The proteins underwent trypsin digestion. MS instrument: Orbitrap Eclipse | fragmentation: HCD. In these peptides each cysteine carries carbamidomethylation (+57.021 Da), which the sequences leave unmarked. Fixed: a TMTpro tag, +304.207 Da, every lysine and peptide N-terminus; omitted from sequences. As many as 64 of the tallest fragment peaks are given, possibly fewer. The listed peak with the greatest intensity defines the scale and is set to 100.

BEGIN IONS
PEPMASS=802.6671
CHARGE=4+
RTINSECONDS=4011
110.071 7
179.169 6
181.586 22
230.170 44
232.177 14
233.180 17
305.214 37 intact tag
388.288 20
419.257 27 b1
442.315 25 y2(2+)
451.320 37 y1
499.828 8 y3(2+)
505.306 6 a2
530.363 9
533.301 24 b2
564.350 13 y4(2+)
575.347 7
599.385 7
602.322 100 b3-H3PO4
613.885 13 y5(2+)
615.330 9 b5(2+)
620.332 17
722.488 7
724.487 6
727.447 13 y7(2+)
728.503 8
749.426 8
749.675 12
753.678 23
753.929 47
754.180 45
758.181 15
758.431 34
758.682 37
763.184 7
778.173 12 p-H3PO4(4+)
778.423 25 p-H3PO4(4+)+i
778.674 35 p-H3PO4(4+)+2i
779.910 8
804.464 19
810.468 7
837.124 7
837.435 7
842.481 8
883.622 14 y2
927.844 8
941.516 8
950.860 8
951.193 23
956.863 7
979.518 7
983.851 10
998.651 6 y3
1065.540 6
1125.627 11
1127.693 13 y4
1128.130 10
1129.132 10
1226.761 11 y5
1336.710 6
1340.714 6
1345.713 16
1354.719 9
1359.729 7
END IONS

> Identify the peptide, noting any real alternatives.
* NNS(+79.97)PKS(+79.97)ENDNIVEDKK 99%

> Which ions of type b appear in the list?
b1, b2 and b5.